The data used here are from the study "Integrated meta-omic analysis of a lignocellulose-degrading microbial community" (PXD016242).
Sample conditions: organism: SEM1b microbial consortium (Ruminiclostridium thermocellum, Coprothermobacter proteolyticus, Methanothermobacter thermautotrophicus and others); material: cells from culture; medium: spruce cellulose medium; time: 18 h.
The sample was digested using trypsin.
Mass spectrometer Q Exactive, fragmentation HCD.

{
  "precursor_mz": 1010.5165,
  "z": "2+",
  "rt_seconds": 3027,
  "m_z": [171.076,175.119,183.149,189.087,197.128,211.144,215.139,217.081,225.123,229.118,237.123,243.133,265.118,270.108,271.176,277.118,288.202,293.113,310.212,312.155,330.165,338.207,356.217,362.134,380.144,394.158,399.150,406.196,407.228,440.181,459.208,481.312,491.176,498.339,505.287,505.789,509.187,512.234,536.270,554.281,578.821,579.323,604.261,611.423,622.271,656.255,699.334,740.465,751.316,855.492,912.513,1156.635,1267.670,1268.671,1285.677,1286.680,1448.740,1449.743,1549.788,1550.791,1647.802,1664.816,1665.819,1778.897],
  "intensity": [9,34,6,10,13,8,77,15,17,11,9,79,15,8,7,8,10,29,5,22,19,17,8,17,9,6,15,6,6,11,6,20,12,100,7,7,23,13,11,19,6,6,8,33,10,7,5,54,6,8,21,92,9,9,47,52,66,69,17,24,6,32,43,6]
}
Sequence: ELLN[Deamidated]TYEFPGDEIPIIR
P(correct): 98%
Modifications: deamidation on N4 | Molecular formula: C93H142N20O30 | Share of listed intensity explained: 92% | Bonds covered: 14 of 16 | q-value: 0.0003 | Protein match: Elongation factor Tu (tuf, A3DJ00) | Organism: Acetivibrio thermocellus
Assignments: y1 (175.12), y2 (288.20), y4 (498.34), y5 (611.42), y6 (740.47), y7 (855.49), y8 (912.51), y9²⁺ (505.29), y10 (1156.64), y10²⁺ (578.82), y11 (1285.68), y12 (1448.74), y13 (1549.79), y14 (1664.82), b2 (243.13), b3 (356.22), y2-NH3 (271.18), y4-NH3 (481.31), y11-H2O (1267.67), b2-H2O (225.12), b3-H2O (338.21), b5-H2O (554.28), a2 (215.14), int IP-CO (183.15), int N[Deamidated]T-CO (189.09), int IP (211.14), int N[Deamidated]T (217.08), int LN[Deamidated] (229.12), int TY-CO (237.12), int TY (265.12), int PGD (270.11), int EF (277.12), int YE (293.11), int LN[Deamidated]T-H2O (312.16), int LN[Deamidated]T (330.17), int N[Deamidated]TY-H2O (362.13), int N[Deamidated]TY (380.14), int TYE (394.16), int PGDE (399.15), int YEF (440.18), int N[Deamidated]TYE (509.19), int PGDEI (512.23), y9²⁺+i (505.79), y10²⁺+i (579.32), y11-H2O+i (1268.67), y11+i (1286.68), y12+i (1449.74), y13+i (1550.79), y14+i (1665.82)